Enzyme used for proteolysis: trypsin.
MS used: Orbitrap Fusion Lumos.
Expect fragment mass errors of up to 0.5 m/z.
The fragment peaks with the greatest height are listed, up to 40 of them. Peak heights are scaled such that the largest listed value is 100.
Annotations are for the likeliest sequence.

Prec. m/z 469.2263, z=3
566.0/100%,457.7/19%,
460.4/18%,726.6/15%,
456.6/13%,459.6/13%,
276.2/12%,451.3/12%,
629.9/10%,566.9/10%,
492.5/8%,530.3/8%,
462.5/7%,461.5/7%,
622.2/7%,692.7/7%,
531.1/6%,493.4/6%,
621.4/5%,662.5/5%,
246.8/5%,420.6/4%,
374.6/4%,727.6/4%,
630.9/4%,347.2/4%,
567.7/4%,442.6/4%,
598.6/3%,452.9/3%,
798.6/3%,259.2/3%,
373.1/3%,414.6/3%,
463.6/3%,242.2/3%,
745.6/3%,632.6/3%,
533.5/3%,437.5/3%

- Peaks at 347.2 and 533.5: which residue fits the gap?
  Peak-to-peak difference 186.3; matches tryptophan (W), residue mass 186.1.

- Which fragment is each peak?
  y4: 492.5
y7^2: 437.5
y9^2: 566.0
y10^2: 629.9
b2: 276.2
b3: 347.2
b4: 533.5
b5: 662.5
b7^2: 457.7

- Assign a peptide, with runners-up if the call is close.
  FQAWEDHFLGR (firm, 99%)

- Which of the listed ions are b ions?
  b2, b3, b4, b5 and b7.

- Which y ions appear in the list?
  y4, y7, y9 and y10.

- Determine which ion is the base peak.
  m/z 566.0 is labelled y9^2, which refers to the last 9 residues (AWEDHFLGR), charge 2+.

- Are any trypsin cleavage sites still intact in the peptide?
  Count: 0.